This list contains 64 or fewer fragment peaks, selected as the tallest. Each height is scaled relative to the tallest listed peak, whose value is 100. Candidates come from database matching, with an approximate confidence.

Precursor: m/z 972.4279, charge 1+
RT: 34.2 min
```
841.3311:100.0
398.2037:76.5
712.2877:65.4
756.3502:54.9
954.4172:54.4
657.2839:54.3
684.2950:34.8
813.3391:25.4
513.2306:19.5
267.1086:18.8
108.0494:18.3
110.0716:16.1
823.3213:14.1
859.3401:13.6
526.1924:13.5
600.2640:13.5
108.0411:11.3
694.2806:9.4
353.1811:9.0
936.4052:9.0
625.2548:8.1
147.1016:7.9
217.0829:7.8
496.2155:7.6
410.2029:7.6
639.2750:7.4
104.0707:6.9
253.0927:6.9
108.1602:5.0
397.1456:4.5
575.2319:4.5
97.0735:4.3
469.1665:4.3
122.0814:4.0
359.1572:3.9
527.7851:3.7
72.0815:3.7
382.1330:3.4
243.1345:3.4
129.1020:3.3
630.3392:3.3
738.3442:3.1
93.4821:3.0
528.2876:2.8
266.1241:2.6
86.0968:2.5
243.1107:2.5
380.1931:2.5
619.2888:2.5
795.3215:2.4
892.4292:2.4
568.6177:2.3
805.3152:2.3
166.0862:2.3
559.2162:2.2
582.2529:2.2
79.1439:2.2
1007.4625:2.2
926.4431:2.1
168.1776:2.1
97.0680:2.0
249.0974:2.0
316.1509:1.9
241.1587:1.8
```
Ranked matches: {"SEVGSDHEL": "confident"}
Formula: C39H61N11O18
Intensity explained: 78%
Species: Homo sapiens
Neutral mass: 971.421 Da
Order taken from the database: S1-E2
Matched peaks: V immonium = 72.0815, L/I immonium = 86.0968, H immonium = 110.0716, b2 = 217.0829, y2-18 = 243.1345, int. HE-18 = 249.0974, int. DH = 253.0927, int. HE = 267.1086, b3 = 316.1509, int. VGSD = 359.1572, y3-18 = 380.1931, int. DHE = 382.1330, int. GSDH = 397.1456, y3 = 398.2037, int. SDHE = 469.1665, y4 = 513.2306, b6 = 575.2319, y5-18 = 582.2529, y5 = 600.2640, y6-18 = 639.2750, y6 = 657.2839, a7 = 684.2950, b7-18 = 694.2806, b7 = 712.2877, y7-18 = 738.3442, y7 = 756.3502, a8 = 813.3391, b8-18 = 823.3213, b8 = 841.3311, p-18 = 954.4172

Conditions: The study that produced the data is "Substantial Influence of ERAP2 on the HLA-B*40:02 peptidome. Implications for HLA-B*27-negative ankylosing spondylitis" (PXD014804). Biological source: Homo sapiens. The sample: strain: HMy2.C1R transfected with HLA-B*40:02; material: B lymphoblastoid cells; extract: HLA class I-bound peptides (W6/32 immunoaffinity, acid elution). No protease digestion was performed before the peptides were measured. Instrument: Q Exactive, HCD.